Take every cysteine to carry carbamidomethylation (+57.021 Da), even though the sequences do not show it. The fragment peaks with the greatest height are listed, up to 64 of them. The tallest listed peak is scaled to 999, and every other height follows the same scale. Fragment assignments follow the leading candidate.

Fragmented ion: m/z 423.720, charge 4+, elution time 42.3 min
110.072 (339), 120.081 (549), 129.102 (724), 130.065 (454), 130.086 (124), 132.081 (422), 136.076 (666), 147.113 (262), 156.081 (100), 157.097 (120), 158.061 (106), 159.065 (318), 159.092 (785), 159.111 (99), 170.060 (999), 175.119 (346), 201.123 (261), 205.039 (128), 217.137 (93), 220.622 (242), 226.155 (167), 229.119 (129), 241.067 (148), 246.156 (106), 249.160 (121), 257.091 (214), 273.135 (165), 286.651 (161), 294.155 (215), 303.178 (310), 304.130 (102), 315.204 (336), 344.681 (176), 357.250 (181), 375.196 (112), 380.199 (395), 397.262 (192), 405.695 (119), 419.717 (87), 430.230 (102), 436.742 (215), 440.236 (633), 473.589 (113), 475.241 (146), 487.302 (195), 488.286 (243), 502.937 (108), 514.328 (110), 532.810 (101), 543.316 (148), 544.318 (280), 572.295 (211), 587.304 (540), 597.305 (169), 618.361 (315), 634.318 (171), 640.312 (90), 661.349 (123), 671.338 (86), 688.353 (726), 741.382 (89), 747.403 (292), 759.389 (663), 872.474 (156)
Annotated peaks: 175.119 y1, 303.178 y2, 440.236 y3, 220.622 y3²⁺, 587.304 y4, 294.155 y4²⁺, 688.353 y5, 344.681 y5²⁺, 759.389 y6, 380.199 y6²⁺, 872.474 y7, 436.742 y7²⁺, 597.305 y10²⁺, 661.349 y11²⁺, 473.589 y12³⁺, 741.382 y6-H2O, 640.312 b6-NH3, 226.155 internal PK, 110.072 imm. H, 120.081 imm. F, 136.076 imm. Y, 159.092 imm. W
Proposed peptide: WSPKGTYLATFHQR
Certainty: probable, 90%
Modified residues: none
Calculated mass: 1690.8580 Da
Matched intensity: 46%
Bond coverage: 10 of 13
Source protein: Eukaryotic translation initiation factor 3 subunit B (EIF3B, P55884)
Residues: 342-355
Observed mass: 1690.851 Da
Residues whose order the peaks leave open: W1-S2, G5-Y7

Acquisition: Species: Homo sapiens. Enzyme: trypsin. Fragmentation mode: HCD.